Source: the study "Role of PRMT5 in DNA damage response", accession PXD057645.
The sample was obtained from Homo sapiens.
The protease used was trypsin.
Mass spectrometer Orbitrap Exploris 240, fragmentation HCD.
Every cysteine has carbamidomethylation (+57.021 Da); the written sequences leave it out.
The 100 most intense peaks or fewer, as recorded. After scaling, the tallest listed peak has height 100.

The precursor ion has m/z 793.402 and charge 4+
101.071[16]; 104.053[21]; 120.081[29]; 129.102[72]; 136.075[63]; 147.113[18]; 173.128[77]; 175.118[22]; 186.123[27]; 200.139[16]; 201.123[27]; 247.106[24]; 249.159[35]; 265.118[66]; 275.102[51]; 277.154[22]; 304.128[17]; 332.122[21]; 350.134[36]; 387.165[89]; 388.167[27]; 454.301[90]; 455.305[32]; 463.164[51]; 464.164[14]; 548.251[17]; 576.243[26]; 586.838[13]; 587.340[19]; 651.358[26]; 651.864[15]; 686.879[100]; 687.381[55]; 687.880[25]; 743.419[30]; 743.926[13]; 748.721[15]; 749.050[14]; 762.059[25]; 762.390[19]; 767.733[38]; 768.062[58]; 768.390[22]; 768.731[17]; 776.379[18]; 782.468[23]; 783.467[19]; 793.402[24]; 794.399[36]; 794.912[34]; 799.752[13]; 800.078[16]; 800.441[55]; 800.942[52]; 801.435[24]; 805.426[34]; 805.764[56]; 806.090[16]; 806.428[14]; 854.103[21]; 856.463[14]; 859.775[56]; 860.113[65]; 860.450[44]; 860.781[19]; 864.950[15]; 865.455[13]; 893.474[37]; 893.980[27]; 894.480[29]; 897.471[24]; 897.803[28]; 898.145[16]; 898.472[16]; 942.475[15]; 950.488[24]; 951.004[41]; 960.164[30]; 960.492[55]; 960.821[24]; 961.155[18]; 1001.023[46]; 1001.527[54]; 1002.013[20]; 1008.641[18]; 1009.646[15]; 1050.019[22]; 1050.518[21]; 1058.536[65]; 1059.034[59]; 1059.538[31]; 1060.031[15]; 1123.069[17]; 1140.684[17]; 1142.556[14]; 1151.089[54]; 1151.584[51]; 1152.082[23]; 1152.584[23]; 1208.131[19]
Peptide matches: {"EYGMIYLGKDTNGENIAESLVAEGLATRR": 0.99}
Modifications: none
Molecular formula: C136H220N38O47S
Theoretical neutral mass: 3169.5714 Da
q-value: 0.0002
Residues the ladder does not order: E1-Y2, S19-R28
Peak labels:
mz,ion
104.053,M immonium
136.075,Y immonium
173.128,SL-CO internal
175.118,y(1)
186.123,GK internal
201.123,SL internal
249.159,IY-CO internal
265.118,a(2)
275.102,b(2)-H2O
277.154,IY internal
332.122,b(3)-H2O
350.134,b(3)
463.164,b(4)-H2O
464.164,b(4)-H2O M+1
576.243,b(5)-H2O
586.838,y(11) 2+
651.358,y(12) 2+
651.864,y(12) 2+ M+1
686.879,y(13) 2+
687.381,y(13) 2+ M+1
687.880,y(13) 2+ M+2
743.419,y(14) 2+
743.926,y(14) 2+ M+1
748.721,y(21) 3+
749.050,y(21) 3+ M+1
767.733,y(22) 3+
768.062,y(22) 3+ M+1
768.390,y(22) 3+ M+2
768.731,y(22) 3+ M+3
793.402,p 4+
800.441,y(15) 2+
800.942,y(15) 2+ M+1
805.426,y(23) 3+
805.764,y(23) 3+ M+1
856.463,y(8)-NH3
859.775,y(24) 3+
860.113,y(24) 3+ M+1
860.450,y(24) 3+ M+2
860.781,y(24) 3+ M+3
864.950,y(16) 2+
865.455,y(16) 2+ M+1
893.474,y(17) 2+
893.980,y(17) 2+ M+1
894.480,y(17) 2+ M+2
897.471,y(25) 3+
897.803,y(25) 3+ M+1
898.145,y(25) 3+ M+2
898.472,y(25) 3+ M+3
950.488,y(18) 2+
960.164,y(27) 3+
960.492,y(27) 3+ M+1
960.821,y(27) 3+ M+2
961.155,y(27) 3+ M+3
1001.023,y(19) 2+
1001.527,y(19) 2+ M+1
1050.019,y(20)-NH3 2+
1050.518,y(20)-NH3 2+ M+1
1058.536,y(20) 2+
1059.034,y(20) 2+ M+1
1059.538,y(20) 2+ M+2
1151.089,y(22) 2+
1151.584,y(22) 2+ M+1
1152.082,y(22) 2+ M+2
1152.584,y(22) 2+ M+3